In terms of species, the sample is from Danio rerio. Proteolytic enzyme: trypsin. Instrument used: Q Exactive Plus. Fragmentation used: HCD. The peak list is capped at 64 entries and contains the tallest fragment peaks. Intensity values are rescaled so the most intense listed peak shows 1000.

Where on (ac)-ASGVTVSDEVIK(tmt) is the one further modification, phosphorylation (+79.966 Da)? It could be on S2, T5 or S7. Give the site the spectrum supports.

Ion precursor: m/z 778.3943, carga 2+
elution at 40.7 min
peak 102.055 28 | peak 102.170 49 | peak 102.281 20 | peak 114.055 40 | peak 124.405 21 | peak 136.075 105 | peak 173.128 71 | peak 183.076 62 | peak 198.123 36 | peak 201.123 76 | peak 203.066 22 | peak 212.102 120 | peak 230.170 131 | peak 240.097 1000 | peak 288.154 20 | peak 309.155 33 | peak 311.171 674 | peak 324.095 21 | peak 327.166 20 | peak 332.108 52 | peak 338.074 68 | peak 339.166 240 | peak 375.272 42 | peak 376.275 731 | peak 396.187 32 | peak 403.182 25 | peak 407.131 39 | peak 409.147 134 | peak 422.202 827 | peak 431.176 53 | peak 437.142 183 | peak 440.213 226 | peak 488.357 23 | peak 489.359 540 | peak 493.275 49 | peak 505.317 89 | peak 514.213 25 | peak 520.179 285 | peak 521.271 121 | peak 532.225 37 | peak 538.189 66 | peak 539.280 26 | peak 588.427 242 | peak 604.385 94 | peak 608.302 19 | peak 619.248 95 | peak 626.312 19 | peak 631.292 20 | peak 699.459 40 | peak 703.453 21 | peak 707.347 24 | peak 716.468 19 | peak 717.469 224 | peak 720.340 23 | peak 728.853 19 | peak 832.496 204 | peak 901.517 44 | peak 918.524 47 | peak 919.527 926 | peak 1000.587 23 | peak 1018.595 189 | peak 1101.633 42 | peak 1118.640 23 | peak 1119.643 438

The modification is placed on S2, which gives (ac)-AS(ph)GVTVSDEVIK(tmt). The fragment evidence, b3 at 338.074, b4 at 437.142 and y8 at 1119.643, agrees with S2 but not with T5. What is seen for y6 at 919.527, y7 at 1018.595 and y8 at 1119.643 fits S2 and does not fit S7.

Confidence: 99%
Identified fragments: 102.055 = imm(E); 114.055 = b1; 173.128 = internal VT-CO; 183.076 = b2-H3PO4; 201.123 = internal VT; 203.066 = internal SD; 230.170 = intact tag; 240.097 = b3-H3PO4; 288.154 = internal TVS; 324.095 = internal S(ph)GV; 332.108 = internal SDE; 338.074 = b3; 339.166 = b4-H3PO4; 376.275 = y1; 403.182 = internal TVSD; 409.147 = a4; 431.176 = internal VSDE; 437.142 = b4; 440.213 = b5-H3PO4; 489.359 = y2; 520.179 = b5-H2O; 538.189 = b5; 539.280 = b6-H3PO4; 588.427 = y3; 619.248 = b6-H2O; 626.312 = b7-H3PO4; 699.459 = y4-H2O; 717.469 = y4; 832.496 = y5; 901.517 = y6-H2O; 919.527 = y6; 1000.587 = y7-H2O; 1018.595 = y7; 1101.633 = y8-H2O; 1119.643 = y8